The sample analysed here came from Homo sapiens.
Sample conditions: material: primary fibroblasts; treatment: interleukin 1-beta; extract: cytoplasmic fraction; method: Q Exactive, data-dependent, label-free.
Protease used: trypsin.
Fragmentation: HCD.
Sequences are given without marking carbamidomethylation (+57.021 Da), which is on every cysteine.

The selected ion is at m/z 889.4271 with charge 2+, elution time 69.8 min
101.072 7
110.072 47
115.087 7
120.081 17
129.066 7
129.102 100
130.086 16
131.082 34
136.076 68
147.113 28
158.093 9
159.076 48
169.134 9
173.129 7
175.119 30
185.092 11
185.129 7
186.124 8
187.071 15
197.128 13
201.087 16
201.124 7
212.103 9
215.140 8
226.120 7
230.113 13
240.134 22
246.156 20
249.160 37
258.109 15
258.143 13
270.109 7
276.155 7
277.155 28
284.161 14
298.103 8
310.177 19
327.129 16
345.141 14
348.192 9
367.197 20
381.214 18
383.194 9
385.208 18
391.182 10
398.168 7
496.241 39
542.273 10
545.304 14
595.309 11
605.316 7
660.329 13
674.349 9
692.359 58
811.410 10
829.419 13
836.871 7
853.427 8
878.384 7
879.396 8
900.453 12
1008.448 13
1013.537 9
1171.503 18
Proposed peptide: SAADAEGYLAHPVN[+0.9840]AYK
Estimated confidence: very high
Calculated mass: 1776.8319 Da; Precursor mass error: +4.4 ppm; Share of listed intensity explained: 66%; Bond coverage: 12 of 16; Precursor neutral mass: 1776.840 Da
Interpreted peaks: y1 +K 147.113 | y2 +Y 310.177 | y3 +A 381.214 | y4 +N[+0.9840] 496.241 | y5 +V 595.309 | y6 +P 692.359 | y7 +H 829.419 | y8 +A 900.453 | y9 +L 1013.537 | b2 +SA 159.076 | b3 +A 230.113 | b4 +D 345.141 | b9 878.384 | y1-18 129.102 | y1-17 130.086 | b3-18 212.103 | b4-18 327.129 | b5-18 398.168 | a2 131.082 | internal PV-28 169.134 | internal LA 185.129 | internal AD 187.071 | internal PV 197.128 | internal AE 201.087 | internal YL-28 249.160 | internal AAD 258.109 | internal YL 277.155 | internal YLA 348.192 | internal PVN[+0.9840]A 383.194 | imm(H) 110.072 | imm(Y) 136.076